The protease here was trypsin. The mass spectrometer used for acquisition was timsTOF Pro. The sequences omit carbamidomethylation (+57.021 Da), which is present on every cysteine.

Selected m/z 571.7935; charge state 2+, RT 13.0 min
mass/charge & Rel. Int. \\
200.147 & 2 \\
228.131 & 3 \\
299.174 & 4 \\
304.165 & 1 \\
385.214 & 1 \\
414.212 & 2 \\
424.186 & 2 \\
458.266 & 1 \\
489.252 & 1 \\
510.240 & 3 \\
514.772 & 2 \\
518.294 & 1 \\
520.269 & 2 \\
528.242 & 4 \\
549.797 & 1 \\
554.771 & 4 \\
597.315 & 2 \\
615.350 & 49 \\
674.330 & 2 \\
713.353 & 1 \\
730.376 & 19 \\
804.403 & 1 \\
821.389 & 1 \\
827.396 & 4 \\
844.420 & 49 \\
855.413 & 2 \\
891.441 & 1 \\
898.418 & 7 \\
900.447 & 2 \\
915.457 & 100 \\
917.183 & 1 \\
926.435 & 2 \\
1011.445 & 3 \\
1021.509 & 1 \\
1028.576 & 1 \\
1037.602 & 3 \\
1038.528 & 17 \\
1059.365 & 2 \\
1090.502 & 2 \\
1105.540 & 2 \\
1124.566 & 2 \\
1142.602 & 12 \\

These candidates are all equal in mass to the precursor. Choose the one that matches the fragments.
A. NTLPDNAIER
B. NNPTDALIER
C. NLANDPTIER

C, which is NLANDPTIER. Matching b and y ions: 2 for A, 2 for B and 10 for C.

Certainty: very strong
Annotation:
228.13 → b2
299.17 → b3
304.17 → y2
510.24 → b5-H2O
514.77 → y9(2+)
518.29 → y4
528.24 → b5
615.35 → y5
713.35 → y6-NH3
730.38 → y6
827.40 → y7-NH3
844.42 → y7
898.42 → y8-NH3
915.46 → y8